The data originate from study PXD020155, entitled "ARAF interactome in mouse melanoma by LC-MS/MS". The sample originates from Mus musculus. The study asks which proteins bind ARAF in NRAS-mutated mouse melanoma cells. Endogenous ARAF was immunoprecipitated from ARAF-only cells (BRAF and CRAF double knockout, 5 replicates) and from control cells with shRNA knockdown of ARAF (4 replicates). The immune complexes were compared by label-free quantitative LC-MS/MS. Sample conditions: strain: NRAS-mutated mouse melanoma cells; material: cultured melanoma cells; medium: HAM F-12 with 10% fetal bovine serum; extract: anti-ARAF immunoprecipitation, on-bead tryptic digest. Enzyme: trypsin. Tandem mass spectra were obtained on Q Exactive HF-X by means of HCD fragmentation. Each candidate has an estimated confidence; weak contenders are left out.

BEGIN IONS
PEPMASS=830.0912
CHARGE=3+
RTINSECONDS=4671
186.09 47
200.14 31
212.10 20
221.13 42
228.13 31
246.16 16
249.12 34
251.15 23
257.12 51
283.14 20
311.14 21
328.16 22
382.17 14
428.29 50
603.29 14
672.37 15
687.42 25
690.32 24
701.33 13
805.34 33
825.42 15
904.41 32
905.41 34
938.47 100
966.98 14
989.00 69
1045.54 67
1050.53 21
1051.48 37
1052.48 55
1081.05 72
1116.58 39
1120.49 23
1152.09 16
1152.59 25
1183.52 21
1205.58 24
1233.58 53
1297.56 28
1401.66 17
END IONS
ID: ANAAALTPEQREWTFDLLTGQR
Assignment confidence: probable
Competing matches: none in contention
Precursor mass error: +0.5 ppm
Share of listed intensity explained: 50%
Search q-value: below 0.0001
Source protein: Uncharacterized protein (Q8C2B1)
Position in protein: 39-60
Neutral mass: 2487.252 Da
Order not fixed by the main ion series: A1-N2, P8-E9, Q10-D16, L17-R22
Assigned peaks: [(186.09, "b2"), (221.13, "int TF-CO"), (249.12, "int TF"), (257.12, "b3"), (311.14, "b4-NH3"), (328.16, "b4"), (382.17, "b5-NH3"), (687.42, "y6"), (825.42, "y13++"), (938.47, "y15++"), (989.00, "y16++"), (1045.54, "y17++"), (1081.05, "y18++"), (1116.58, "y19++"), (1152.09, "y20++"), (1152.59, "y20++ isotope")]